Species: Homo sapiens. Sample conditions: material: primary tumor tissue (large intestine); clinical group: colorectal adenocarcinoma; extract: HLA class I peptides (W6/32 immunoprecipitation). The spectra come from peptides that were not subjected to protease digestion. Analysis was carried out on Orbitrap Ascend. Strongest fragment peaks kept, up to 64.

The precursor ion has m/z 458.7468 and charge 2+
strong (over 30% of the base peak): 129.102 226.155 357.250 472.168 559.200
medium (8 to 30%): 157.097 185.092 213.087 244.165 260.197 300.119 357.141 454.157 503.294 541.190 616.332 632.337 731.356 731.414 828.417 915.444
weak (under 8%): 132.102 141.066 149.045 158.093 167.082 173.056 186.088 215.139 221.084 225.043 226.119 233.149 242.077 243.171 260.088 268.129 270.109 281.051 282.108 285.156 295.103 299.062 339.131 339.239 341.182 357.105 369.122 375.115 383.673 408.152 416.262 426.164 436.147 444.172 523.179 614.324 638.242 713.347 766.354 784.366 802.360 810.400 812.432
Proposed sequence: NAVESGRAL
Conf.: high
PTMs: none | Theoretical neutral mass: 915.4774 Da | Precursor mass error: +1.8 ppm | Protein: [Pyruvate dehydrogenase [acetyl-transferring]]-phosphatase 1, mitochondrial (PDP1, Q9P0J1) | Protein positions: 178-186 | Species: Homo sapiens | Residues the ladder does not order: N1-A2, G6-A8
Assignments: 132.102 (y1); 416.262 (y4); 503.294 (y5); 632.337 (y6); 186.088 (b2); 285.156 (b3); 614.324 (y6-H2O); 268.129 (b3-NH3); 158.093 (a2)
Likely also present: SPDGSDPKL, 2+, precursor 458.23. Ions: 185.092 (b2); 260.197 (y2); 300.119 (b3); 357.141 (b4); 357.250 (y3); 444.172 (b5); 559.200 (b6); 616.332 (y6); 731.356 (y7); 828.417 (y8)